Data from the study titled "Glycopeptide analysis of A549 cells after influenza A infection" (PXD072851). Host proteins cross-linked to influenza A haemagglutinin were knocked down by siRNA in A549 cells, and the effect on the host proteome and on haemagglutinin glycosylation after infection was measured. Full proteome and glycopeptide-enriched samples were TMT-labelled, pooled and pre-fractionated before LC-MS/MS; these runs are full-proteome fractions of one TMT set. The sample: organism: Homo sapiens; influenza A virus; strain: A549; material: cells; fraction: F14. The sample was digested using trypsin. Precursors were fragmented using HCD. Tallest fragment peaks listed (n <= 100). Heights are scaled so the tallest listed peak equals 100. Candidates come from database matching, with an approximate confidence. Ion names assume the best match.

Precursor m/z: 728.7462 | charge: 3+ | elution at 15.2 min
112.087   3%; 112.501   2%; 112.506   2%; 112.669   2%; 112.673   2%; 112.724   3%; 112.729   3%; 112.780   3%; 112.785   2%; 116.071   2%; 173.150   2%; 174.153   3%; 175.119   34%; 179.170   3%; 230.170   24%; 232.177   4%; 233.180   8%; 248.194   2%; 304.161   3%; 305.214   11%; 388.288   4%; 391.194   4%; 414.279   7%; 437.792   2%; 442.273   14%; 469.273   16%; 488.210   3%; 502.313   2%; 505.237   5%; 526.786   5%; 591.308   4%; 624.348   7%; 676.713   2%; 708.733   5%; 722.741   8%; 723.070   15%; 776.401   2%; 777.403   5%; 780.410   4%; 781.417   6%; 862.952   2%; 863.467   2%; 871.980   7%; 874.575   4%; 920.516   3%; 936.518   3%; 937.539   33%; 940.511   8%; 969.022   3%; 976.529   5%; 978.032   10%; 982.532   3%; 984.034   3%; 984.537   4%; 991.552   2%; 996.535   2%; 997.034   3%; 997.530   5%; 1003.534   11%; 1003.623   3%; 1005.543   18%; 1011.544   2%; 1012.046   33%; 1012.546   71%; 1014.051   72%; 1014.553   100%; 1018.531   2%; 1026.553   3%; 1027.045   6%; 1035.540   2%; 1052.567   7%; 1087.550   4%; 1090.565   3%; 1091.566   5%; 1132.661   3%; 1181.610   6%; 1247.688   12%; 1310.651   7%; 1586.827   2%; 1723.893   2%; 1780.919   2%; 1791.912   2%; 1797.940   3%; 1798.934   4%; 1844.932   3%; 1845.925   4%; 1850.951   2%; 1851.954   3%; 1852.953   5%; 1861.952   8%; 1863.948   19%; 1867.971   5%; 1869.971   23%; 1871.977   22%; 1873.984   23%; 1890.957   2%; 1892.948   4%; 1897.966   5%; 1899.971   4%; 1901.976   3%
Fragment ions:
175.119	y1
304.161	y2
391.194	y3
505.237	y4
937.539	y5
469.273	y5++
1052.567	y6
526.786	y6++
1181.610	y7
591.308	y7++
1310.651	y8
871.980	y9++
442.273	b1
874.575	b2
437.792	b2++
1003.623	b3
502.313	b3++
1132.661	b4
1247.688	b5
624.348	b5++
488.210	y4-NH3
920.516	y5-NH3
1035.540	y6-NH3
863.467	y9-NH3++
414.279	a1
722.741	precursor-H2O+++
723.070	precursor-NH3+++
112.087	immonium R-NH3
305.214	whole tag
Best candidate: [TMTpro]-HK[TMTpro]EEDK[TMTpro]NSER - 99%
Modified residues: a TMTpro tag on the N-terminus, a TMTpro tag on K2 and a TMTpro tag on K6
Elemental formula: C74[13C]21H157N21[15N]6O30
Theoretical neutral mass: 2183.2116 Da
Error: +2.4 ppm
Matched intensity: 27%
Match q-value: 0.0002
Source protein: Bcl-2-associated transcription factor 1 (BCLAF1, Q9NYF8)
Organism: Homo sapiens
Neutral mass: 2183.217 Da
Residues the ladder does not order: none